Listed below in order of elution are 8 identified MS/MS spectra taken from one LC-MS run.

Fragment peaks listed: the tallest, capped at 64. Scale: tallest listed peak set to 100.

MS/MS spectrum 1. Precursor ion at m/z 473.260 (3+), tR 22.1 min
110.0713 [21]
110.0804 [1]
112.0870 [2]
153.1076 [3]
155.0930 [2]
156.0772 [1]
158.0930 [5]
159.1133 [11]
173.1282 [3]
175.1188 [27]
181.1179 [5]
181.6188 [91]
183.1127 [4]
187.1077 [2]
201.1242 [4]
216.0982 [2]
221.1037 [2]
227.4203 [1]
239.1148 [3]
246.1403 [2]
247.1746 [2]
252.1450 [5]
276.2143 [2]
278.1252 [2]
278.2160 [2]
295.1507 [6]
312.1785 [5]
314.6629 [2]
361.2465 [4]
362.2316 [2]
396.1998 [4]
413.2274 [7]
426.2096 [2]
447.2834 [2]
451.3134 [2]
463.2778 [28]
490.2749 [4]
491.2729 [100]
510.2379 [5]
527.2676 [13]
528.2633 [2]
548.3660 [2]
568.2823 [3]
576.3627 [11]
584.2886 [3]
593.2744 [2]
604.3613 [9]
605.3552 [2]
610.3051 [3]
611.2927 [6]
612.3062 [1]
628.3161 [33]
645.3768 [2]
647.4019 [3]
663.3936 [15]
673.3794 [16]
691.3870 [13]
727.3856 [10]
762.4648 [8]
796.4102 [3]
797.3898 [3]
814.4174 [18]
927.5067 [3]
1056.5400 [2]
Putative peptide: (itraq8)-GEISM(ox)EK(itraq8) - probable, 90%
Source protein: Microfibril associated protein 1 (MFAP1, A0A452EIU8); Organism: Capra hircus
Annotated peaks:
110.0713 [21] ?
110.0804 [1] ?
112.0870 [2] ?
153.1076 [3] ?
155.0930 [2] ?
156.0772 [1] ?
158.0930 [5] ?
159.1133 [11] ?
173.1282 [3] ?
175.1188 [27] ?
181.1179 [5] ?
181.6188 [91] ?
183.1127 [4] ?
187.1077 [2] ?
201.1242 [4] ?
216.0982 [2] ?
221.1037 [2] ?
227.4203 [1] ?
239.1148 [3] ?
246.1403 [2] ?
247.1746 [2] ?
252.1450 [5] ?
276.2143 [2] ?
278.1252 [2] ?
278.2160 [2] ?
295.1507 [6] ?
312.1785 [5] ?
314.6629 [2] ?
361.2465 [4] ?
362.2316 [2] b1
396.1998 [4] ?
413.2274 [7] ?
426.2096 [2] ?
447.2834 [2] ?
451.3134 [2] y1
463.2778 [28] a2
490.2749 [4] ?
491.2729 [100] b2
510.2379 [5] ?
527.2676 [13] ?
528.2633 [2] ?
548.3660 [2] ?
568.2823 [3] ?
576.3627 [11] a3
584.2886 [3] ?
593.2744 [2] ?
604.3613 [9] b3
605.3552 [2] ?
610.3051 [3] ?
611.2927 [6] ?
612.3062 [1] ?
628.3161 [33] ?
645.3768 [2] ?
647.4019 [3] ?
663.3936 [15] a4
673.3794 [16] b4-H2O
691.3870 [13] b4
727.3856 [10] y3
762.4648 [8] ?
796.4102 [3] y4-H2O
797.3898 [3] y4-NH3
814.4174 [18] y4
927.5067 [3] y5
1056.5400 [2] y6

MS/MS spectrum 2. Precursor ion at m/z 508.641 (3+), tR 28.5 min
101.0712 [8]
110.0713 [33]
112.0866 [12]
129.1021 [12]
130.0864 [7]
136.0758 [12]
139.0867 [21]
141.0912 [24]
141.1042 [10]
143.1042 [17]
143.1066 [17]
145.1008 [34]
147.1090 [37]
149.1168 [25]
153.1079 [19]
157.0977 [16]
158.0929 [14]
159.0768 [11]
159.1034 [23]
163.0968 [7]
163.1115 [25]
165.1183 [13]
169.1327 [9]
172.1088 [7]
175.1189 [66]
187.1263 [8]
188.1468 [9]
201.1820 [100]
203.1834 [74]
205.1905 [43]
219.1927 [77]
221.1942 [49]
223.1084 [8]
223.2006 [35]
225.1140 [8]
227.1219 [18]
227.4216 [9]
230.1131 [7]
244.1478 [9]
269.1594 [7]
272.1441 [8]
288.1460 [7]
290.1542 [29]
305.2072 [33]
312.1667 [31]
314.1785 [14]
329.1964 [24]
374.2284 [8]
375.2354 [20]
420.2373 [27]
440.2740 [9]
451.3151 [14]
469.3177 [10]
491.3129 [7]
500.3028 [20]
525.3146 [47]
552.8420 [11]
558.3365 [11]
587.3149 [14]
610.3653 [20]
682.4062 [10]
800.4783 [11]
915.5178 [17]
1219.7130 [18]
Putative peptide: (itraq8)-DFK(itraq8)PVPGR - probable, 90%
Source protein: Cytoskeleton-associated protein 5 (CKAP5, A0A8C2S3Q1); Organism: Capra hircus
Annotated peaks:
101.0712 [8] ?
110.0713 [33] ?
112.0866 [12] Imm-R-NH3
129.1021 [12] ?
130.0864 [7] ?
136.0758 [12] ?
139.0867 [21] ?
141.0912 [24] ?
141.1042 [10] ?
143.1042 [17] ?
143.1066 [17] ?
145.1008 [34] ?
147.1090 [37] ?
149.1168 [25] ?
153.1079 [19] ?
157.0977 [16] ?
158.0929 [14] y1-NH3
159.0768 [11] ?
159.1034 [23] ?
163.0968 [7] ?
163.1115 [25] ?
165.1183 [13] ?
169.1327 [9] ?
172.1088 [7] ?
175.1189 [66] y1
187.1263 [8] ?
188.1468 [9] ?
201.1820 [100] ?
203.1834 [74] ?
205.1905 [43] ?
219.1927 [77] ?
221.1942 [49] ?
223.1084 [8] ?
223.2006 [35] ?
225.1140 [8] ?
227.1219 [18] ?
227.4216 [9] ?
230.1131 [7] ?
244.1478 [9] ?
269.1594 [7] ?
272.1441 [8] ?
288.1460 [7] ?
290.1542 [29] ?
305.2072 [33] ?
312.1667 [31] y3-NH3
314.1785 [14] ?
329.1964 [24] y3
374.2284 [8] ?
375.2354 [20] ?
420.2373 [27] b1
440.2740 [9] ?
451.3151 [14] ?
469.3177 [10] ?
491.3129 [7] ?
500.3028 [20] b3++
525.3146 [47] y5
552.8420 [11] y7++
558.3365 [11] ?
587.3149 [14] ?
610.3653 [20] ?
682.4062 [10] ?
800.4783 [11] ?
915.5178 [17] ?
1219.7130 [18] ?

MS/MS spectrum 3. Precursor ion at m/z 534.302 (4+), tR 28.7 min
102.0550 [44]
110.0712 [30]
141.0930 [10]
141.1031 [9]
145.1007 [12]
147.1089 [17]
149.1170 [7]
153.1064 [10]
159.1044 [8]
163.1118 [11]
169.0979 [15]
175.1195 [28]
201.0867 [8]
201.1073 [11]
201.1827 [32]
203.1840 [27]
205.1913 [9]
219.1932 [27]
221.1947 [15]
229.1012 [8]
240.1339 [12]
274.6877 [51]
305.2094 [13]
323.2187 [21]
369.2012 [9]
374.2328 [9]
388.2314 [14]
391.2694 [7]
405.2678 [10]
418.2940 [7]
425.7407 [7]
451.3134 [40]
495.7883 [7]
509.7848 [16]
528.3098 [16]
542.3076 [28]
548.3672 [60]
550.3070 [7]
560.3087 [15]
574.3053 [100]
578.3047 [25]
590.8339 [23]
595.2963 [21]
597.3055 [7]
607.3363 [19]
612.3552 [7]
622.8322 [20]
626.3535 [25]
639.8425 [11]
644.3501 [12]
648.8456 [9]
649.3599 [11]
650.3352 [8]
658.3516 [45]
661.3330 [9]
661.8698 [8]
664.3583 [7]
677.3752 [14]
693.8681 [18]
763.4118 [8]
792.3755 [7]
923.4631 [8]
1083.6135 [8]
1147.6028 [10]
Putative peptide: (itraq8)-M(ox)LREPAEPAAAEPK(itraq8) - confident, 99%
Source protein: PDZ and LIM domain protein 4 (PDLIM4, A0A452E8Y9); Organism: Capra hircus
Annotated peaks:
102.0550 [44] Imm-E
110.0712 [30] ?
141.0930 [10] ?
141.1031 [9] ?
145.1007 [12] ?
147.1089 [17] ?
149.1170 [7] ?
153.1064 [10] ?
159.1044 [8] ?
163.1118 [11] ?
169.0979 [15] ?
175.1195 [28] ?
201.0867 [8] ?
201.1073 [11] ?
201.1827 [32] ?
203.1840 [27] ?
205.1913 [9] ?
219.1932 [27] ?
221.1947 [15] ?
229.1012 [8] ?
240.1339 [12] internal-PAA
274.6877 [51] y2++
305.2094 [13] intact tag
323.2187 [21] ?
369.2012 [9] ?
374.2328 [9] ?
388.2314 [14] ?
391.2694 [7] ?
405.2678 [10] ?
418.2940 [7] ?
425.7407 [7] b4++
451.3134 [40] y1
495.7883 [7] ?
509.7848 [16] b6++
528.3098 [16] ?
542.3076 [28] ?
548.3672 [60] y2
550.3070 [7] ?
560.3087 [15] ?
574.3053 [100] b7++
578.3047 [25] ?
590.8339 [23] ?
595.2963 [21] ?
597.3055 [7] ?
607.3363 [19] ?
612.3552 [7] ?
622.8322 [20] b8++
626.3535 [25] ?
639.8425 [11] ?
644.3501 [12] ?
648.8456 [9] ?
649.3599 [11] ?
650.3352 [8] ?
658.3516 [45] b9++
661.3330 [9] ?
661.8698 [8] ?
664.3583 [7] ?
677.3752 [14] ?
693.8681 [18] b10++
763.4118 [8] ?
792.3755 [7] ?
923.4631 [8] ?
1083.6135 [8] ?
1147.6028 [10] b7

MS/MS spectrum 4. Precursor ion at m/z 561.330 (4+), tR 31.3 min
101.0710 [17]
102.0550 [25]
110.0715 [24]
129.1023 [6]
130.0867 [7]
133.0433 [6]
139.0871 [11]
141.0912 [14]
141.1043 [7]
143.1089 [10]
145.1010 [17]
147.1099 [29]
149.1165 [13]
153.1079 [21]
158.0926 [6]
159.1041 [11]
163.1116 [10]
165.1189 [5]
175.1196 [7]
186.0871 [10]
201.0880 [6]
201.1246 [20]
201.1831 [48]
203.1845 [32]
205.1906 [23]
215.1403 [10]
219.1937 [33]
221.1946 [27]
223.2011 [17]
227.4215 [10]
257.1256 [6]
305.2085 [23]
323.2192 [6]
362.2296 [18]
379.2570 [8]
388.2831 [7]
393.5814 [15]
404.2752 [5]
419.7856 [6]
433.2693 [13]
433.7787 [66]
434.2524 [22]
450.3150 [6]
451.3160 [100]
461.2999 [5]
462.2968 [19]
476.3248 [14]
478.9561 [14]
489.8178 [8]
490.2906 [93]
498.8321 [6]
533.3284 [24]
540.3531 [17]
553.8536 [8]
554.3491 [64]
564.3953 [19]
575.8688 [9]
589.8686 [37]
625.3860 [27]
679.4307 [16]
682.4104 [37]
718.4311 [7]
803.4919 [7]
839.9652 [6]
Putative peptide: (itraq8)-EK(itraq8)LQAANAEDIK(itraq8) - confident, 99%
Source protein: Nucleobindin-1 (NUCB1, A0A452EIH8); Organism: Capra hircus
Annotated peaks:
101.0710 [17] Imm-Q
102.0550 [25] Imm-E
110.0715 [24] ?
129.1023 [6] ?
130.0867 [7] ?
133.0433 [6] ?
139.0871 [11] ?
141.0912 [14] ?
141.1043 [7] ?
143.1089 [10] ?
145.1010 [17] ?
147.1099 [29] ?
149.1165 [13] ?
153.1079 [21] ?
158.0926 [6] ?
159.1041 [11] ?
163.1116 [10] ?
165.1189 [5] ?
175.1196 [7] ?
186.0871 [10] ?
201.0880 [6] ?
201.1246 [20] ?
201.1831 [48] ?
203.1845 [32] ?
205.1906 [23] ?
215.1403 [10] ?
219.1937 [33] ?
221.1946 [27] ?
223.2011 [17] ?
227.4215 [10] ?
257.1256 [6] ?
305.2085 [23] intact tag
323.2192 [6] ?
362.2296 [18] ?
379.2570 [8] ?
388.2831 [7] ?
393.5814 [15] ?
404.2752 [5] ?
419.7856 [6] ?
433.2693 [13] ?
433.7787 [66] b2++
434.2524 [22] b1
450.3150 [6] ?
451.3160 [100] y1
461.2999 [5] ?
462.2968 [19] ?
476.3248 [14] ?
478.9561 [14] ?
489.8178 [8] ?
490.2906 [93] ?
498.8321 [6] ?
533.3284 [24] ?
540.3531 [17] ?
553.8536 [8] ?
554.3491 [64] b4++
564.3953 [19] y2
575.8688 [9] ?
589.8686 [37] b5++
625.3860 [27] b6++
679.4307 [16] y3
682.4104 [37] b7++
718.4311 [7] ?
803.4919 [7] ?
839.9652 [6] b10++

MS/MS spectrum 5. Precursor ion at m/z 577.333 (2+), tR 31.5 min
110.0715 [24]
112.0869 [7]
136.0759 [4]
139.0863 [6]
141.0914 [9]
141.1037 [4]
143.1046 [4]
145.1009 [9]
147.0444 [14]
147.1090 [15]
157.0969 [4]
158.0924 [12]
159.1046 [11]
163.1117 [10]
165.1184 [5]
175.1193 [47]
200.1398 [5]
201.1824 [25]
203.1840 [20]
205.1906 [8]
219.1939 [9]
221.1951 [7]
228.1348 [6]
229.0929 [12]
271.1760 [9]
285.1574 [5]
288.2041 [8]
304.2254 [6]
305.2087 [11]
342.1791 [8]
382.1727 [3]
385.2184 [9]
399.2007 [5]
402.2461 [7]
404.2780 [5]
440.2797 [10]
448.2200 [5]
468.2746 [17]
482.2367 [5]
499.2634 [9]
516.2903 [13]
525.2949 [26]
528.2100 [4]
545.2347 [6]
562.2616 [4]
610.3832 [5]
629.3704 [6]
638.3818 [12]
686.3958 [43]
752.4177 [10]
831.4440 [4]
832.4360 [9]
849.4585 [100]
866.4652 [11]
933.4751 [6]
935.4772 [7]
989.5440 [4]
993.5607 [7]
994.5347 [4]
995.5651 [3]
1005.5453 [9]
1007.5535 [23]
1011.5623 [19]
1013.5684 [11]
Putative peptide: (itraq8)-YGINNIR - confident, 99%
Annotated peaks:
110.0715 [24] ?
112.0869 [7] Imm-R-NH3
136.0759 [4] Imm-Y
139.0863 [6] ?
141.0914 [9] ?
141.1037 [4] ?
143.1046 [4] ?
145.1009 [9] ?
147.0444 [14] ?
147.1090 [15] ?
157.0969 [4] ?
158.0924 [12] y1-NH3
159.1046 [11] ?
163.1117 [10] ?
165.1184 [5] ?
175.1193 [47] y1
200.1398 [5] ?
201.1824 [25] ?
203.1840 [20] ?
205.1906 [8] ?
219.1939 [9] ?
221.1951 [7] ?
228.1348 [6] ?
229.0929 [12] ?
271.1760 [9] y2-NH3
285.1574 [5] internal-GIN
288.2041 [8] y2
304.2254 [6] ?
305.2087 [11] ?
342.1791 [8] internal-INN
382.1727 [3] ?
385.2184 [9] y3-NH3
399.2007 [5] internal-GINN
402.2461 [7] y3
404.2780 [5] ?
440.2797 [10] a1
448.2200 [5] ?
468.2746 [17] b1
482.2367 [5] ?
499.2634 [9] y4-NH3
516.2903 [13] y4
525.2949 [26] b2
528.2100 [4] ?
545.2347 [6] ?
562.2616 [4] ?
610.3832 [5] a3
629.3704 [6] y5
638.3818 [12] b3
686.3958 [43] y6
752.4177 [10] b4
831.4440 [4] ?
832.4360 [9] ?
849.4585 [100] ?
866.4652 [11] b5
933.4751 [6] ?
935.4772 [7] ?
989.5440 [4] ?
993.5607 [7] ?
994.5347 [4] ?
995.5651 [3] ?
1005.5453 [9] ?
1007.5535 [23] ?
1011.5623 [19] ?
1013.5684 [11] ?

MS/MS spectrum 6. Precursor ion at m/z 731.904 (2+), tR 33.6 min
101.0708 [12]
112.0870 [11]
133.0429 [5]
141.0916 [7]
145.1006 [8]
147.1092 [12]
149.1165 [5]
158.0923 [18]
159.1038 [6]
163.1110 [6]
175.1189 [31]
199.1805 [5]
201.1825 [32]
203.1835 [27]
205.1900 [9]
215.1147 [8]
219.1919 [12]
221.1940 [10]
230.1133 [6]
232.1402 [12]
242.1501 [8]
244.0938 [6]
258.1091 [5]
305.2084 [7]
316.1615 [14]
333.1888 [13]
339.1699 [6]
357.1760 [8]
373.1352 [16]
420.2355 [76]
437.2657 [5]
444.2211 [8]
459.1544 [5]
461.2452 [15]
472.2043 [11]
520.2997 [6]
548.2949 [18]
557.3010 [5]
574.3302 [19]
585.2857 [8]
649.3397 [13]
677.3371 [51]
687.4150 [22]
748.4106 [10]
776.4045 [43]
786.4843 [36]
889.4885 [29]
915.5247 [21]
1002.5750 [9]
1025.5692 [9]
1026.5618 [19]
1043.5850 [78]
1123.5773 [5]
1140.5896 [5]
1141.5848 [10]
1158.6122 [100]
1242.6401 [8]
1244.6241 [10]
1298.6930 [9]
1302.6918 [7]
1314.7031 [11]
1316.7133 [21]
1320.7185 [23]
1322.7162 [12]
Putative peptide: (itraq8)-DQEVLLQTGR - probable, 90%
Annotated peaks:
101.0708 [12] Imm-Q
112.0870 [11] Imm-R-NH3
133.0429 [5] ?
141.0916 [7] ?
145.1006 [8] ?
147.1092 [12] ?
149.1165 [5] ?
158.0923 [18] y1-NH3
159.1038 [6] ?
163.1110 [6] ?
175.1189 [31] y1
199.1805 [5] ?
201.1825 [32] ?
203.1835 [27] ?
205.1900 [9] ?
215.1147 [8] y2-NH3
219.1919 [12] ?
221.1940 [10] ?
230.1133 [6] internal-QT
232.1402 [12] y2
242.1501 [8] internal-LQ
244.0938 [6] ?
258.1091 [5] internal-QE
305.2084 [7] ?
316.1615 [14] y3-NH3
333.1888 [13] y3
339.1699 [6] ?
357.1760 [8] internal-QEV
373.1352 [16] ?
420.2355 [76] b1
437.2657 [5] ?
444.2211 [8] y4-NH3
459.1544 [5] ?
461.2452 [15] y4
472.2043 [11] ?
520.2997 [6] a2
548.2949 [18] b2
557.3010 [5] y5-NH3
574.3302 [19] y5
585.2857 [8] ?
649.3397 [13] a3
677.3371 [51] b3
687.4150 [22] y6
748.4106 [10] a4
776.4045 [43] b4
786.4843 [36] y7
889.4885 [29] b5
915.5247 [21] y8
1002.5750 [9] b6
1025.5692 [9] y9-H2O
1026.5618 [19] y9-NH3
1043.5850 [78] y9
1123.5773 [5] ?
1140.5896 [5] ?
1141.5848 [10] ?
1158.6122 [100] ?
1242.6401 [8] ?
1244.6241 [10] ?
1298.6930 [9] ?
1302.6918 [7] ?
1314.7031 [11] ?
1316.7133 [21] ?
1320.7185 [23] ?
1322.7162 [12] ?

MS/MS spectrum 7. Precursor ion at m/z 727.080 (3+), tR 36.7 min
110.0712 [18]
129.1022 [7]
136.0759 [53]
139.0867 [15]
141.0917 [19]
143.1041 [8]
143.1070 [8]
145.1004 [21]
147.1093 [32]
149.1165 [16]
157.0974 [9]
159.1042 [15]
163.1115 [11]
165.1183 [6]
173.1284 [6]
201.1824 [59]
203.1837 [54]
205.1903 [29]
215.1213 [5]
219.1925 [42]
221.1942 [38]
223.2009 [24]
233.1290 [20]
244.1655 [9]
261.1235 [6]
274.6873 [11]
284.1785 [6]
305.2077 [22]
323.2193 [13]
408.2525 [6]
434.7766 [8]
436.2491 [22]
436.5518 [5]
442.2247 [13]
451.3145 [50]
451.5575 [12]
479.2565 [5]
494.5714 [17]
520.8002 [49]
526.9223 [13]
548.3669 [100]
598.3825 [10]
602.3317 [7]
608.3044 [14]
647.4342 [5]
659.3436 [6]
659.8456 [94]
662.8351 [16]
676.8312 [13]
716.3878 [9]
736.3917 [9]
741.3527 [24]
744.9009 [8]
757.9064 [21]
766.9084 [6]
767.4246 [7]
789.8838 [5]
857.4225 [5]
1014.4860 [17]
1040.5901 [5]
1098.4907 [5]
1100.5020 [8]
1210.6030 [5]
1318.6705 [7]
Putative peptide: (itraq8)-MK(itraq8)GDYDITVPK(itraq8) - probable, 90%
Annotated peaks:
110.0712 [18] ?
129.1022 [7] ?
136.0759 [53] Imm-Y
139.0867 [15] ?
141.0917 [19] ?
143.1041 [8] ?
143.1070 [8] ?
145.1004 [21] ?
147.1093 [32] ?
149.1165 [16] ?
157.0974 [9] ?
159.1042 [15] ?
163.1115 [11] ?
165.1183 [6] ?
173.1284 [6] ?
201.1824 [59] ?
203.1837 [54] ?
205.1903 [29] ?
215.1213 [5] ?
219.1925 [42] ?
221.1942 [38] ?
223.2009 [24] ?
233.1290 [20] ?
244.1655 [9] ?
261.1235 [6] ?
274.6873 [11] y2++
284.1785 [6] ?
305.2077 [22] intact tag
323.2193 [13] ?
408.2525 [6] a1
434.7766 [8] b2++
436.2491 [22] b1
436.5518 [5] ?
442.2247 [13] ?
451.3145 [50] y1
451.5575 [12] ?
479.2565 [5] ?
494.5714 [17] ?
520.8002 [49] b4++
526.9223 [13] ?
548.3669 [100] y2
598.3825 [10] ?
602.3317 [7] b5++
608.3044 [14] ?
647.4342 [5] y3
659.3436 [6] ?
659.8456 [94] b6++
662.8351 [16] ?
676.8312 [13] ?
716.3878 [9] b7++
736.3917 [9] ?
741.3527 [24] ?
744.9009 [8] ?
757.9064 [21] b8-H2O++
766.9084 [6] b8++
767.4246 [7] ?
789.8838 [5] ?
857.4225 [5] ?
1014.4860 [17] ?
1040.5901 [5] b4
1098.4907 [5] ?
1100.5020 [8] ?
1210.6030 [5] ?
1318.6705 [7] b6

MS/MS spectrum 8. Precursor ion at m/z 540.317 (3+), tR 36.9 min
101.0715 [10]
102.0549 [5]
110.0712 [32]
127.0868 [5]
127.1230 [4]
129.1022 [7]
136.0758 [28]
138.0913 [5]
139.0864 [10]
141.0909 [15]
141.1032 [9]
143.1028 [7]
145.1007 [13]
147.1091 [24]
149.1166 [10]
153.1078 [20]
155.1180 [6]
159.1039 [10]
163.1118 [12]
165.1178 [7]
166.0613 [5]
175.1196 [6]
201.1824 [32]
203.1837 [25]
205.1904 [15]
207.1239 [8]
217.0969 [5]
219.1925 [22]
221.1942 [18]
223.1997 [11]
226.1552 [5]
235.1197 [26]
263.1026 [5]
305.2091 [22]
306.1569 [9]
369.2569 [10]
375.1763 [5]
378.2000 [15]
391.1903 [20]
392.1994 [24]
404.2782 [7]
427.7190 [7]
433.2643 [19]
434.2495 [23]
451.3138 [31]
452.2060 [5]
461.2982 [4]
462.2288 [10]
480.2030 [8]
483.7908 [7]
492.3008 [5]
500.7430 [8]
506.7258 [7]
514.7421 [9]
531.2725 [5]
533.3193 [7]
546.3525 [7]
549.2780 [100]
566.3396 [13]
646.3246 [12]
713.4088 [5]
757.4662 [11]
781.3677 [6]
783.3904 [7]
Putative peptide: (itraq8)-QLQSTPTTIGIR - probable, 90%
Annotated peaks:
101.0715 [10] Imm-Q
102.0549 [5] ?
110.0712 [32] ?
127.0868 [5] ?
127.1230 [4] ?
129.1022 [7] ?
136.0758 [28] ?
138.0913 [5] ?
139.0864 [10] ?
141.0909 [15] ?
141.1032 [9] ?
143.1028 [7] ?
145.1007 [13] ?
147.1091 [24] ?
149.1166 [10] ?
153.1078 [20] ?
155.1180 [6] ?
159.1039 [10] ?
163.1118 [12] ?
165.1178 [7] ?
166.0613 [5] ?
175.1196 [6] y1
201.1824 [32] ?
203.1837 [25] ?
205.1904 [15] ?
207.1239 [8] ?
217.0969 [5] ?
219.1925 [22] ?
221.1942 [18] ?
223.1997 [11] ?
226.1552 [5] ?
235.1197 [26] ?
263.1026 [5] ?
305.2091 [22] ?
306.1569 [9] ?
369.2569 [10] ?
375.1763 [5] ?
378.2000 [15] ?
391.1903 [20] ?
392.1994 [24] ?
404.2782 [7] ?
427.7190 [7] ?
433.2643 [19] b1
434.2495 [23] ?
451.3138 [31] ?
452.2060 [5] ?
461.2982 [4] ?
462.2288 [10] ?
480.2030 [8] ?
483.7908 [7] ?
492.3008 [5] ?
500.7430 [8] ?
506.7258 [7] ?
514.7421 [9] ?
531.2725 [5] ?
533.3193 [7] ?
546.3525 [7] b2
549.2780 [100] ?
566.3396 [13] ?
646.3246 [12] ?
713.4088 [5] ?
757.4662 [11] y7
781.3677 [6] ?
783.3904 [7] ?

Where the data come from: Organism of origin: Capra hircus. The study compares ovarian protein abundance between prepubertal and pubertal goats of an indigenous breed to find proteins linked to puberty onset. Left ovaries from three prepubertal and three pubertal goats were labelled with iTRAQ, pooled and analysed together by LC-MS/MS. Sample conditions: strain: Anhui white goat; material: ovary; itraq mix: prepubertal and pubertal ovaries. The enzyme used for digestion was trypsin. What were the spectra measured on? Q Exactive HF.